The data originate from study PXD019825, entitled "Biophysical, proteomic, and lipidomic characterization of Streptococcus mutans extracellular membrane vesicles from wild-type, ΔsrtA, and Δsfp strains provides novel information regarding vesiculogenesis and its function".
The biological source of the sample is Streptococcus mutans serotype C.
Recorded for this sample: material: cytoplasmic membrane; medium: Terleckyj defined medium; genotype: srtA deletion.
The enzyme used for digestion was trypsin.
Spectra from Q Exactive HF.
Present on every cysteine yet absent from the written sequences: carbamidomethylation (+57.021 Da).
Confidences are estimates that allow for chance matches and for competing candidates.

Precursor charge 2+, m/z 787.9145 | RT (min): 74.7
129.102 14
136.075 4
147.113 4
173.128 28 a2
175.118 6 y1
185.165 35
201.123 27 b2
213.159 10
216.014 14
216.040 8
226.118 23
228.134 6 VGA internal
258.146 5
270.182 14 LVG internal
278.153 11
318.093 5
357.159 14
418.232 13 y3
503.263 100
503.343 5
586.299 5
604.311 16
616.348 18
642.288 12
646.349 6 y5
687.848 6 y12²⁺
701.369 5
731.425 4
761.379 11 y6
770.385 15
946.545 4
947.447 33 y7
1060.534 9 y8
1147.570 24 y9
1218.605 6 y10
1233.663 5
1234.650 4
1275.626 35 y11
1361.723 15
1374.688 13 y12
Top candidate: SLVGASIWDEVKDR 0.99
Mods: none | Monoisotopic mass: 1573.8100 Da | Precursor mass error: +2.8 ppm | Share of listed intensity explained: 40% | Backbone bonds with an ion: 10 of 13 | Protein match: Phosphate import ATP-binding protein PstB 1 (pstB1, Q8DU24) | Species: Streptococcus mutans